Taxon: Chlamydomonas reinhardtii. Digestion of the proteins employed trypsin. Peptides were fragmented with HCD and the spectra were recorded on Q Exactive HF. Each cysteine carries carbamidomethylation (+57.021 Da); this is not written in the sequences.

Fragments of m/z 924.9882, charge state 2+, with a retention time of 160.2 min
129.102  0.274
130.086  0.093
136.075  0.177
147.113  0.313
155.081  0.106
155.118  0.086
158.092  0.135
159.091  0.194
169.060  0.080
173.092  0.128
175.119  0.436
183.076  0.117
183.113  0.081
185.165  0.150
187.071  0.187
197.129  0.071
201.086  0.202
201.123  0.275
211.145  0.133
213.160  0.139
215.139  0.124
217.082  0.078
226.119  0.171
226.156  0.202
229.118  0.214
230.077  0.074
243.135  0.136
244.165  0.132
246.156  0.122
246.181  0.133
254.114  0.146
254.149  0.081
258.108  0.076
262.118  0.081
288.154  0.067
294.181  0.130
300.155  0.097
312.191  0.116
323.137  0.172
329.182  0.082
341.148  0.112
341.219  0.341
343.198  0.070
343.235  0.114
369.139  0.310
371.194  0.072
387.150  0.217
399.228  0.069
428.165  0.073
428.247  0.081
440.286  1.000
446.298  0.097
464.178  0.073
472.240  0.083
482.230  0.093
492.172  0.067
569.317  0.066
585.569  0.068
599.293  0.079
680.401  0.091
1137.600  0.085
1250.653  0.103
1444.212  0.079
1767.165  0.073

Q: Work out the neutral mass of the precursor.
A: First m/z − 1.00728, then × 2: 1847.962 Da.

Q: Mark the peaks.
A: {"y1": 147.113, "y2": 246.181, "y4": 446.298, "y6": 680.401, "y10": 1137.600, "y11": 1250.653, "b2": 201.086, "b4": 387.150, "b6": 599.293, "y1-H2O": 129.102, "y1-NH3": 130.086, "b2-H2O": 183.076, "b3-H2O": 254.114, "b4-H2O": 369.139, "b5-H2O": 482.230, "a2": 173.092, "internal AAD": 258.108, "internal SSI": 288.154, "internal ADI": 300.155, "internal AADI": 371.194, "internal DNFS": 464.178, "internal DDNF": 492.172}

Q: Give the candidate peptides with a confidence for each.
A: EAADIVILDDNFSSIVK
Estimated probability: 99%
Close rivals: n/a

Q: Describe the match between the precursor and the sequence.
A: Compared with the calculated m/z (924.9831), the error amounts to +5.5 ppm.

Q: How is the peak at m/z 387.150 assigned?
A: The m/z 387.150 peak is b4, meaning the first 4 residues (EAAD), charge 1+.

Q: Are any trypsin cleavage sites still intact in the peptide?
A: Missed sites: 0.